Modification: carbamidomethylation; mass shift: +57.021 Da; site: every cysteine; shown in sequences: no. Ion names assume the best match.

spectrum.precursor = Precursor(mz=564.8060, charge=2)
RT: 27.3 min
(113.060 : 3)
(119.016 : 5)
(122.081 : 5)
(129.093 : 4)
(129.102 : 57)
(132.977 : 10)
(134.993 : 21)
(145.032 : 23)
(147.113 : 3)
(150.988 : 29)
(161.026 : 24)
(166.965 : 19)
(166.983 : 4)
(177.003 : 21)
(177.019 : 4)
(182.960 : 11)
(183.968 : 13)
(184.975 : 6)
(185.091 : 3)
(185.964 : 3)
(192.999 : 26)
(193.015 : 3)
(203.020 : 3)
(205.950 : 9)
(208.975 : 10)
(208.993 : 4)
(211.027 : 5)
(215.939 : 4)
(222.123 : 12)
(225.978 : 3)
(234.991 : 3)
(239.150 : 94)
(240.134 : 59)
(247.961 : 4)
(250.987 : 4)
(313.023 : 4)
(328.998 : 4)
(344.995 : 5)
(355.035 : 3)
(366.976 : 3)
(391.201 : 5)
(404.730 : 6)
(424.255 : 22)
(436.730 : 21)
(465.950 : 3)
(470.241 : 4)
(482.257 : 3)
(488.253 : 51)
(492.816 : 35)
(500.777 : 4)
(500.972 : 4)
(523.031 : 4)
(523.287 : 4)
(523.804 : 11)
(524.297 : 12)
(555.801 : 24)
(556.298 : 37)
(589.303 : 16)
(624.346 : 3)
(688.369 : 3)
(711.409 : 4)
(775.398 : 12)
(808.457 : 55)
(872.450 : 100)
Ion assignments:
147.113: y1 +K
391.201: y3 +PM(ox)
488.253: y4 +P
589.303: y5 +T
688.369: y6 +V
775.398: y7 +S
872.450: y8 +P
436.730: y8^2
500.777: y9^2 +K
129.102: y1-H2O
424.255: y4-CH4SO
470.241: y4-H2O
808.457: y8-CH4SO
404.730: y8-CH4SO^2
239.150: b2-H2O
240.134: b2-NH3
523.287: b5-NH3
555.801: precursor-H2O^2
556.298: precursor-NH3^2
185.091: internal-PS
482.257: internal-PSVTP
Likeliest peptide: QKPSVTPPM(ox)K - 0.99
Modified residues: oxidation on M9
Chemical formula: C49H85N13O15S
Backbone bonds with an ion: 8 of 9
From protein: Serine-rich single-pass membrane protein 1 (SSMEM1, Q8WWF3)
Position in protein: 216-225
Observed mass: 1127.597 Da
Stretches of unproven order: P8-M9

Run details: Sample organism: Homo sapiens. The enzyme used for digestion was trypsin. These are HCD spectra.